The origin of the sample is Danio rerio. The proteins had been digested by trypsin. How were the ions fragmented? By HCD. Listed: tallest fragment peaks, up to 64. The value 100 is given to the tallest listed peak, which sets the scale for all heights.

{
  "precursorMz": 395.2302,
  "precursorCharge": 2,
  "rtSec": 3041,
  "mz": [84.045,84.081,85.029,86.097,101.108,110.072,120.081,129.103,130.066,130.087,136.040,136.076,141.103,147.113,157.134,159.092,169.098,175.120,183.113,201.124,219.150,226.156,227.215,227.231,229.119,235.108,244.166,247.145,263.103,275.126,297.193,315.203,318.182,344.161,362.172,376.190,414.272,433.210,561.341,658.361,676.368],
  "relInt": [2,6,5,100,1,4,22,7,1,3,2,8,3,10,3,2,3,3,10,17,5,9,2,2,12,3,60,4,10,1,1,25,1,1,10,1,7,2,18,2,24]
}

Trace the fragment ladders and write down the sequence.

For precursor m/z 395.2302 and charge 2+: neutral mass 788.446 Da.

For the y series, read from the C-terminus and start from water plus a proton (19.018):
y1 147.113: +128.095 = K
y2 244.166: +97.053 = P
y3 315.203: +71.037 = A
y4 414.272: +99.069 = V
y5 561.341: +147.069 = F
y6 676.368: +115.027 = D
End of the y ladder to MH+: 113.09 = L/I

From a start of one proton (1.007), the b ions read from the N-terminal end:
b2 229.119: +228.112 = a gap (could be D + L/I, or E + V, or M + P, in either order)
b3 376.190: +147.071 = F

Match: LDFVAPK, calculated mass 788.443 Da. The masses do not tell L from I, so that choice is not read from the ladders.

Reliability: 0.99
Peak identities: y1 147.11, y2 244.17, y3 315.20, y4 414.27, y5 561.34, y6 676.37, b2 229.12, b3 376.19, y1-H2O 129.10, y1-NH3 130.09, y2-H2O 226.16, y3-H2O 297.19, y6-H2O 658.36, a2 201.12, AP-CO internal 141.10, AP internal 169.10, FV-CO internal 219.15, DF-CO internal 235.11, FV internal 247.15, DF internal 263.10, FVA internal 318.18, DFV internal 362.17, DFVA internal 433.21, K-NH3 immonium 84.08, L/I immonium 86.10, K immonium 101.11, F immonium 120.08